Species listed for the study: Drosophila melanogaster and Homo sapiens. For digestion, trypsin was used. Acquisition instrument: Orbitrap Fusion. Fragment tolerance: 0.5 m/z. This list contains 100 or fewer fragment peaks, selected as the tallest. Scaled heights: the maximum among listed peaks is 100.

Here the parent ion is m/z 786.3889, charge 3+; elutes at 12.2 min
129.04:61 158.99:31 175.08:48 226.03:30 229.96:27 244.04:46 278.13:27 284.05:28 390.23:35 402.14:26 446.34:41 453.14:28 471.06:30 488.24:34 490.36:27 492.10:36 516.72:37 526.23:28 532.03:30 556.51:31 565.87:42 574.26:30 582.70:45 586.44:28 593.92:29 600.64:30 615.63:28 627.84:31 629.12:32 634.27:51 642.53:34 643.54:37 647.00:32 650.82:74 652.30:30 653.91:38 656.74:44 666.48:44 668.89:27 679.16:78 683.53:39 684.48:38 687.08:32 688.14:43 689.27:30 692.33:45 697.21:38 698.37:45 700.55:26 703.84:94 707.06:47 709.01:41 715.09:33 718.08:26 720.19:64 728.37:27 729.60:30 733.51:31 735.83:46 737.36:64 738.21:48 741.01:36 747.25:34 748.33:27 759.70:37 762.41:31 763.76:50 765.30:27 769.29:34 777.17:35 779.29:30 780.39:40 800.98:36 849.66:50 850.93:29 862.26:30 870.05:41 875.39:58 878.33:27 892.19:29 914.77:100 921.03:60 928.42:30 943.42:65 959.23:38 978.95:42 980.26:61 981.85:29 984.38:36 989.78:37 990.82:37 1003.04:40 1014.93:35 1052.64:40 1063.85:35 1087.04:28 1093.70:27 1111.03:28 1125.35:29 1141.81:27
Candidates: {"SQQQHAASAAAAAATAHQQHLMK": "95%"}
Modifications: none | Elemental formula: C97H157N35O32S | Theoretical neutral mass: 2356.1455 Da | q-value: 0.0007 | Observed mass: 2356.145 Da
Assignments:
ion	m/z
y2	278.13
b11^2	526.23
y12^2	653.91
b15^2	683.53
parent-H2O^3	780.39
b9-NH3	892.19
y19^2	943.42
b10	980.26